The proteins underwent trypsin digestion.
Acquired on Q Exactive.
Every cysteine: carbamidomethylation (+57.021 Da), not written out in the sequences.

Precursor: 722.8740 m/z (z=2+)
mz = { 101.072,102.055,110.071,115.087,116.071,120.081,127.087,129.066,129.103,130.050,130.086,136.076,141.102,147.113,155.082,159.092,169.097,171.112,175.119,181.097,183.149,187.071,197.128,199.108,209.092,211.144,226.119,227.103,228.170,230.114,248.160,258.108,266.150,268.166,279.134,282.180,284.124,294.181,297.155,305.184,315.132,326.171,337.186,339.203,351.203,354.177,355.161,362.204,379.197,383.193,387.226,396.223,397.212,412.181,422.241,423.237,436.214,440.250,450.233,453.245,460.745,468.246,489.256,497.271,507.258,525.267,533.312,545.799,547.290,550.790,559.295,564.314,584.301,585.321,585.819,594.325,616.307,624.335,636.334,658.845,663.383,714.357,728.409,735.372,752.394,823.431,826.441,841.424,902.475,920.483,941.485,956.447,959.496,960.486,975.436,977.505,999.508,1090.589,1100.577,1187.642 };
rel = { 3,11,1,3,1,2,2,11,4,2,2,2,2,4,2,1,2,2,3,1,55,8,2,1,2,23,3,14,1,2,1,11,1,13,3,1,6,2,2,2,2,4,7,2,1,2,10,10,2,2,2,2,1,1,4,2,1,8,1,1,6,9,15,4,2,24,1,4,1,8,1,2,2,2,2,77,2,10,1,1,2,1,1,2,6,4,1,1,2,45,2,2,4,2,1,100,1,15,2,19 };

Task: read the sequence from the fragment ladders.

The precursor, m/z 722.8740 with charge state 2+, has neutral mass 1443.733 Da.

y series, read from the C-terminus, beginning at water plus a proton (19.018):
y1 147.113: +128.095 = K
y2 248.160: +101.047 = T
y3 305.184: +57.024 = G
y4 362.204: +57.020 = G
y6 624.335: +262.131 = maybe V + Y; order not shown
y7 752.394: +128.059 = Q
y8 823.431: +71.037 = A
y10 977.505: +154.074 = maybe G + P; order not shown
y11 1090.589: +113.084 = L/I
y12 1187.642: +97.053 = P
Delta mass, final y ion to intact peptide (MH+): 257.10 = maybe A + W, or C(+57.02) + P, or E + Q; order not shown

For the b series, read from the N-terminus and start from a proton (1.007):
b ion 129.066: +128.059 = maybe Q, or A + G; order not shown
b ion 258.108: +129.042 = E
b ion 355.161: +97.053 = P
b ion 468.246: +113.085 = L/I
b ion 525.267: +57.021 = G
b ion 920.483: +395.216 = a gap, not read here

Joining the ladders at b 525.267 and y 823.431: 97.05 = P
Joining the ladders at b 920.483 and y 624.335: 99.07 = V
Joining the ladders at b 920.483 and y 362.204: 163.06 = Y

What the steps support is <gap 128.059>EPLGPAQVYGGTK; they leave the rest open. Any L could be I.

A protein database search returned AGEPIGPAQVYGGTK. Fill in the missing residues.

AG accounts for the 128.059 gap (calc. 128.059).
Whole peptide: calculated 1443.736 Da, measured 1443.733.

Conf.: 99%
Explained peaks:
ion	m/z
y1 +K	147.113
y2 +T	248.160
y3 +G	305.184
y4 +G	362.204
y6 +VY	624.335
y7 +Q	752.394
y8 +A	823.431
y9++ +P	460.745
y10 +G	977.505
y10++	489.256
y11 +I	1090.589
y11++	545.799
y12 +P	1187.642
y12++	594.325
y13++ +E	658.845
b2 +AG	129.066
b3 +E	258.108
b4 +P	355.161
b5 +I	468.246
b6 +G	525.267
b10	920.483
y1-H2O	129.103
y1-NH3	130.086
y7-NH3	735.372
y10-H2O	959.496
y10-NH3	960.486
y12-H2O++	585.321
b5-H2O	450.233
b6-H2O	507.258
b10-H2O	902.475
a2	101.072
a3	230.114
a5	440.250
a6	497.271
parent-NH3++	714.357
GP-CO internal	127.087
PA-CO internal	141.102
GP internal	155.082
PA internal	169.097
IG internal	171.112
PI-CO internal	183.149
GE internal	187.071
EP-CO internal	199.108
EP-H2O internal	209.092
PI internal	211.144
GPA internal	226.119
EP internal	227.103
PIG internal	268.166
GEP internal	284.124
PAQ internal	297.155
IGPA internal	339.203
GPAQ internal	354.177
PAQV internal	396.223
PIGPAQ internal	564.314
PAQVYG internal	616.307
Imm-E	102.055
Imm-Y	136.076
y12-H2O++ M+1	585.819